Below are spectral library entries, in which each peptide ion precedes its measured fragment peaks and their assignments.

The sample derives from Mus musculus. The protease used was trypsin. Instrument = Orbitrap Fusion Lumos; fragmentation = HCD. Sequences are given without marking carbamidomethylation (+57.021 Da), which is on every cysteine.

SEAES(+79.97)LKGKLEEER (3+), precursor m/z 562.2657
147.113 45
153.067 21
154.050 88
169.134 22
171.077 123
175.119 97 y1
183.113 23
183.149 26
189.087 461 a2
200.139 36
217.082 348 b2
218.152 22
226.120 26
270.109 52 b3-H2O
272.171 24
288.121 47 b3
304.163 119 y2
311.210 29
355.200 50
383.194 44
400.711 26
427.900 28
430.727 31 y7 2+
433.206 65 y3
457.583 103
476.237 22
490.241 33 y12 3+
494.593 96
494.776 64 y8 2+
509.284 21
511.598 44
511.932 56
513.247 22
513.779 75
529.607 88 precursor-H3PO4 3+
544.259 43
551.317 58 y9 2+
568.309 25
573.292 26
577.316 78
585.829 183 y10-H3PO4 2+
587.272 46
602.331 21
604.297 54
641.345 159
650.350 174 y11-H3PO4 2+
664.342 22
668.352 30
675.332 152 y5
676.862 79
685.728 24
685.869 999 y12-H3PO4 2+
696.404 23
703.357 23
734.857 175 y12 2+
741.385 87
747.360 21
750.390 65 y13-H3PO4 2+
800.416 99
803.424 23 y6
860.447 251 y7
988.539 92 y8
1067.569 23
1101.621 31 y9
Confidence: 0.99

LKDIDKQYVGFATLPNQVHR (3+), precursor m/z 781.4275
167.081 26
175.118 115 y1
177.102 34 internal GF-CO
187.144 30
201.123 34
205.097 33 internal GF
212.103 35 internal PN
226.118 27
235.119 52
235.144 31
242.186 49 b2
244.129 30 internal KD
272.124 25
281.124 26
312.177 47 y2
340.162 31 internal PNQ
357.213 52 b3
375.704 149 y6 2+
411.243 32 y3
432.244 33 y7 2+
440.726 56
472.246 31
490.260 41
538.305 32
539.305 53 y4
543.292 28
544.319 31
549.280 50
585.323 43 b5
623.318 28
640.344 207
640.857 26
653.347 88 y5
689.872 26 b12 2+
690.372 41 b12 2+ isotope
731.392 53 b13-H2O 2+
733.377 81 y6-NH3
740.392 30 b13 2+
750.401 999 y6
753.417 33
823.462 27 b7-H2O
824.449 31 b7-NH3
826.943 34
827.438 45
840.456 74
862.436 30
863.480 149 y7
880.448 36
964.531 217 y8
977.512 28
979.510 39
1004.529 45
1035.569 144 y9
1074.568 75
1092.589 64
1103.603 55 b9
1182.637 30 y10
1183.631 39 y10 isotope
1221.615 25
1222.627 26 y11-NH3
1239.659 166 y11
1270.685 37
1338.731 26 y12
1339.718 35
Confidence: 0.99

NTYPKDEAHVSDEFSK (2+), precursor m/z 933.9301
171.076 134
175.119 86
188.103 372 a2
198.087 387 b2-H2O
216.098 672 b2
216.135 124 y2-H2O
226.155 339 internal PK
230.114 109
234.145 354 y2
272.172 105
332.109 83 internal SDE
333.158 71
341.181 102 internal PKD
361.151 284 b3-H2O
379.161 162 b3
381.214 297 y3
453.173 83 internal DEAH
456.223 87
492.240 89 y4-H2O
510.252 233 y4
528.740 76 b9 2+
541.260 200 internal PKDEA
584.352 347
625.283 98 y5
650.326 118
678.321 318 internal PKDEAH
679.309 194 b12 2+
680.336 82
696.326 160 y12 2+
712.314 487 y6
729.822 85
743.827 109 b13 2+
744.853 730 y13 2+
749.391 148
777.389 423
811.384 306 y7
826.381 158 y14 2+
863.414 147
885.431 108
894.431 80
919.425 100 b8
924.918 99 precursor-H2O 2+
925.423 143 precursor-NH3 2+
948.443 328 y8
952.554 255
956.966 78
979.447 318
1019.482 218 y9
1056.483 107 b9
1067.573 74
1108.486 233
1130.513 107 y10-H2O
1148.516 173 y10
1155.545 110 b10
1156.533 70
1227.566 98
1255.562 202
1263.551 331 y11
1314.631 88
1342.580 119
1391.645 226 y12
1470.689 106 y13-H2O
1488.693 999 y13
1651.774 77 y14
Confidence: 0.99

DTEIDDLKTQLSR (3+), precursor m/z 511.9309
129.066 102
129.102 639
130.086 58
132.081 111
136.075 105
144.065 408
147.113 104
159.091 76
171.076 106
175.119 296 y1
178.231 112
187.088 65
189.087 519 a2
197.128 152
199.071 360 b2-H2O
200.102 85
201.123 124 internal LS
204.086 73
213.086 67 internal TE-H2O
215.139 190
216.113 149
217.082 257 b2
221.128 56
225.121 56
226.118 64
227.101 78
231.097 62 internal TE
241.082 72
242.187 60 internal LK
244.108 196
297.156 71
300.120 56
301.187 174
328.114 255 b3-H2O
344.145 205 internal IDD
346.122 92 b3
360.200 260
366.723 146 y6 2+
375.234 121 y3
414.261 71 y7-H2O 2+
423.264 302 y7 2+
455.177 79
459.266 139
473.186 77 internal EIDD
480.777 184 y8 2+
495.256 55
503.295 169 y4
529.283 71 y9-H2O 2+
538.292 624 y9 2+
546.299 385
559.327 98
586.337 62 y5-H2O
594.833 429 y10 2+
604.342 999 y5
650.348 256 y11-H2O 2+
659.353 349 y11 2+
677.341 396
732.434 431 y6
788.370 87
805.394 89
845.517 167 y7
876.432 101
960.547 127 y8
1075.572 256 y9
Confidence: 0.99